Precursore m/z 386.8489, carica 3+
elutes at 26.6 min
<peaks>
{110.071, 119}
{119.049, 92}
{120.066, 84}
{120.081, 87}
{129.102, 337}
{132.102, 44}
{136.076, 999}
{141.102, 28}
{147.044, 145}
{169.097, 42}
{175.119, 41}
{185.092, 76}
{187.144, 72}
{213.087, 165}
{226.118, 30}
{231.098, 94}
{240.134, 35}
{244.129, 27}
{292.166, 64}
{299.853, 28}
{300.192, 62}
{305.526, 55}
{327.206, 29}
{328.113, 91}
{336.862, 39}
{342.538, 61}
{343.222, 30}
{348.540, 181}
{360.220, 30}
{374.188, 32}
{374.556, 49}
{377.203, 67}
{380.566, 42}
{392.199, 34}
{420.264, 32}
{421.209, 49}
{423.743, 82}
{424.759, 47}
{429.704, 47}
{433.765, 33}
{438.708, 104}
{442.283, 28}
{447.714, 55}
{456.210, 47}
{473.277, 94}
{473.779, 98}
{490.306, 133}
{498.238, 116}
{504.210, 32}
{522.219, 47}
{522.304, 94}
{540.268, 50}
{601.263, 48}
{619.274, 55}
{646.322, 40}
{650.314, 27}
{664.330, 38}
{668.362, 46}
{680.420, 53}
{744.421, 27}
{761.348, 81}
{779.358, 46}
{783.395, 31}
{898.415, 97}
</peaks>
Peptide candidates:
1) YPDDKYKET: firm
Modified residues: none
Bonds covered: 7 of 8
Source protein: Delta-1-pyrroline-5-carboxylate dehydrogenase, mitochondrial (ALDH4A1, P30038)
Protein positions: 458-466
Organism: Homo sapiens
Measured neutral mass: 1157.525 Da
Stretches of unproven order: K7-E8
Explained peaks: y1 120.066 | imm. Y 136.076 | y2-H2O 231.098 | internal PDD 328.113 | y3 377.203 | y6²⁺ 392.199 | internal KYK 420.264 | internal YKE 421.209 | internal PDDK 456.210 | y8²⁺ 498.238 | internal DDKY 522.219 | y4 540.268 | b5-H2O 601.263 | b5 619.274 | y5 668.362 | y6 783.395 | y7 898.415

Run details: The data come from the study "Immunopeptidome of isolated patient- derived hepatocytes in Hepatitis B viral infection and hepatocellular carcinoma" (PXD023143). Sampled organism(s): Homo sapiens. Experimental condition: extract: HLA-I bound peptides (immunoprecipitation). Measurement was carried out with no protease digestion. The instrument was Orbitrap Fusion Lumos, and the fragmentation method was HCD.